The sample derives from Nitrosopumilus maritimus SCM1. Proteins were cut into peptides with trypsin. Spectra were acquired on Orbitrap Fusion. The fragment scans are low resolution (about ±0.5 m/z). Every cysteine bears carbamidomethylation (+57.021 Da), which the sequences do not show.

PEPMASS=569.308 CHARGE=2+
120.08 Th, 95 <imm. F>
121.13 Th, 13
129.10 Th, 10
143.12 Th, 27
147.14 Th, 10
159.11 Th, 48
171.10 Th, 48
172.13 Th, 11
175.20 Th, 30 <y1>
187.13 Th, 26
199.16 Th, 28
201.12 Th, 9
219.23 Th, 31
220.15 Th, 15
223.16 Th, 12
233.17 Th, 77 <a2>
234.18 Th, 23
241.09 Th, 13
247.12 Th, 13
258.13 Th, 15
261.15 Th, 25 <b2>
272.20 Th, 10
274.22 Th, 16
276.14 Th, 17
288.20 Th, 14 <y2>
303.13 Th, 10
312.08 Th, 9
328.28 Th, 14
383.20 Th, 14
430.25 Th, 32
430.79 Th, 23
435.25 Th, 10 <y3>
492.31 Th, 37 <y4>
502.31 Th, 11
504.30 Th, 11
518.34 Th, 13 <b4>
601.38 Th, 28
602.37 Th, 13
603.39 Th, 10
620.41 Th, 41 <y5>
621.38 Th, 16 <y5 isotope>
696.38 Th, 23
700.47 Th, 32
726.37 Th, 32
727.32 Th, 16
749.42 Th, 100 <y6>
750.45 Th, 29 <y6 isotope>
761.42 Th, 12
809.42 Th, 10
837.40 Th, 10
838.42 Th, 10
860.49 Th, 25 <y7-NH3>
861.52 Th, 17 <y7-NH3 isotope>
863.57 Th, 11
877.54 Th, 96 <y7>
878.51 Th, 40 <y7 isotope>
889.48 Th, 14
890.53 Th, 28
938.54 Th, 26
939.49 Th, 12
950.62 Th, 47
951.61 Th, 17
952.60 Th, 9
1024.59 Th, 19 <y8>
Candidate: LFQEQGFIR (confidence 0.99)
Mods: none
Calculated mass: 1136.5978 Da
Share of listed intensity explained: 44%
Bonds covered: 8 of 8
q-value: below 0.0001
Protein's organism: Nitrosopumilus maritimus